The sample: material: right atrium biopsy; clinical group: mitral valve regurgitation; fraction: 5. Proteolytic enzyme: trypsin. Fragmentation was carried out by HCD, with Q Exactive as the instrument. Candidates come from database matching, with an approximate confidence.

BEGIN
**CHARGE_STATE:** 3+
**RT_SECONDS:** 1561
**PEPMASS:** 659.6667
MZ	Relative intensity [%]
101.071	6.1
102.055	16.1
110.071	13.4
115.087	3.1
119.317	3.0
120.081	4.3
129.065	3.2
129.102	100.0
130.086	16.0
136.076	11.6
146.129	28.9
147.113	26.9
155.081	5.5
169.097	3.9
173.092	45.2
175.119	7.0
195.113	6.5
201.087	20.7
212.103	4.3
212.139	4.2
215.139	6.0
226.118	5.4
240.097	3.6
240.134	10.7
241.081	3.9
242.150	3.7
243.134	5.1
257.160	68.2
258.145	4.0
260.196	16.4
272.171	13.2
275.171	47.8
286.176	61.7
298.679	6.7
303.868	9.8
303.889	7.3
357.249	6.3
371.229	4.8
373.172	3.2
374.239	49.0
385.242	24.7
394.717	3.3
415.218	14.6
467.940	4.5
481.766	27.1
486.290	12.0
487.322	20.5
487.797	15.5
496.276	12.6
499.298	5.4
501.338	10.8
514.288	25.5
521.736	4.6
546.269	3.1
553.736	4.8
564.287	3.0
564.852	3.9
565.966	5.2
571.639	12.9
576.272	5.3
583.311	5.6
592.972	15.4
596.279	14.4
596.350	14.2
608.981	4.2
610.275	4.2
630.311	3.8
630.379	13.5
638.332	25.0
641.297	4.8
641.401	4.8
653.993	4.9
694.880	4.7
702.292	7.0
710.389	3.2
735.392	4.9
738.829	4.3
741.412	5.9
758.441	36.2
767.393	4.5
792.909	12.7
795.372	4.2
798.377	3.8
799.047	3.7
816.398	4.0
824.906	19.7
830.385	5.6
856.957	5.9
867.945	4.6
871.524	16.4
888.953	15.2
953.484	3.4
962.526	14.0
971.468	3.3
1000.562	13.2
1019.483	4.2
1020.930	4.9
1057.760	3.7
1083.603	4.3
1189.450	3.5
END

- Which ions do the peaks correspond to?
  147.11 y(1) +K, 260.20 y(2) +L, 501.34 y(4) +IQ, 630.38 y(5) +E, 758.44 y(6) +Q, 871.52 y(7) +I, 1000.56 y(8) +E, 767.39 y(12) 2+, 824.91 y(13) 2+ +D, 888.95 y(14) 2+ +K, 592.97 y(14) 3+, 953.48 y(15) 2+ +Q[Deamidated], 201.09 b(2) +AQ[Deamidated], 702.29 b(6), 830.39 b(7) +K, 553.74 b(9) 2+ +M[Oxidation]E, 610.28 b(10) 2+ +I, 738.83 b(12) 2+ +QE, 795.37 b(13) 2+ +I, 129.10 y(1)-H2O, 130.09 y(1)-NH3, 371.23 y(3)-NH3, 741.41 y(6)-NH3, 1083.60 y(9)-CH4SO, 735.39 y(12)-CH4SO 2+, 792.91 y(13)-CH4SO 2+, 816.40 y(13)-NH3 2+, 856.96 y(14)-CH4SO 2+, 173.09 a(2), 638.33 prec-CH4SO 3+, 653.99 prec-NH3 3+, 373.17 int Q[Deamidated]KD, 101.07 imm Q, 102.06 imm E

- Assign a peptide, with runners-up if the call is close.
  AQ[Deamidated]KDEEKM[Oxidation]EIQEIQLK, probability 98%